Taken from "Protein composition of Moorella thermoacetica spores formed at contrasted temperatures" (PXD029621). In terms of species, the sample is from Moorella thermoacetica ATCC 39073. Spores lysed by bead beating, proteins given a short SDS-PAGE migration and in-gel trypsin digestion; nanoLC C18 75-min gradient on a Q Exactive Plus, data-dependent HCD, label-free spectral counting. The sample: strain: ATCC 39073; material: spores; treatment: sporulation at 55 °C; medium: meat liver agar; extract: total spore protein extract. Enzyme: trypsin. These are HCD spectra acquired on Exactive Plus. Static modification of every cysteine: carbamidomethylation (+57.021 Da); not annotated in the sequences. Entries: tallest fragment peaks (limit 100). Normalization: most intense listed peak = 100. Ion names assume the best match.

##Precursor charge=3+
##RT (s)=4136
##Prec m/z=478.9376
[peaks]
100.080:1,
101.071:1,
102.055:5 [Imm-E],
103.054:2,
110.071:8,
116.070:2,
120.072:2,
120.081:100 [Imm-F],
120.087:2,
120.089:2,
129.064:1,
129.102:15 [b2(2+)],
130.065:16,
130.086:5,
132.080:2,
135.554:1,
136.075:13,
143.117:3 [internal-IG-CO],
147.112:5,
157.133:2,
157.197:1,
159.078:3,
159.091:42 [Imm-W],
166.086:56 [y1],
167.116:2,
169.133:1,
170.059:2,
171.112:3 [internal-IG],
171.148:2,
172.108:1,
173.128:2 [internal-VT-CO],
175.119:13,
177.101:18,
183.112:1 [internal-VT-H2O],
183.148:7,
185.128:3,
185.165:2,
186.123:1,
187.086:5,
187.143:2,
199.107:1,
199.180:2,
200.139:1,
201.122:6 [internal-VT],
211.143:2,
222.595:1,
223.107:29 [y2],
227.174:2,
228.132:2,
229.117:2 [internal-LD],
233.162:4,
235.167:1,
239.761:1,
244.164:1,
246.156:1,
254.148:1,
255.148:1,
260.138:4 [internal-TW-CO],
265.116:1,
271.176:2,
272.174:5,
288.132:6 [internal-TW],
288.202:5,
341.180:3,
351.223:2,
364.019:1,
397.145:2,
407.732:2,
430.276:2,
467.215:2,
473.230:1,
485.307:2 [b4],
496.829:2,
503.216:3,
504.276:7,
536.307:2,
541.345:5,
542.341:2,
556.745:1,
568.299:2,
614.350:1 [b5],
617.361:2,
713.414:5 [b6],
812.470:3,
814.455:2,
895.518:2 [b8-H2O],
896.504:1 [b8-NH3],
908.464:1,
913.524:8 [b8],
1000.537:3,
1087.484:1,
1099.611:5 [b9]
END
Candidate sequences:
1) KKLDEVVTWIGF (99%)
Modifications: none
Formula: C69H107N15O18
Precursor error: -0.6 ppm
Matched intensity: 58%
Neutral mass: 1433.791 Da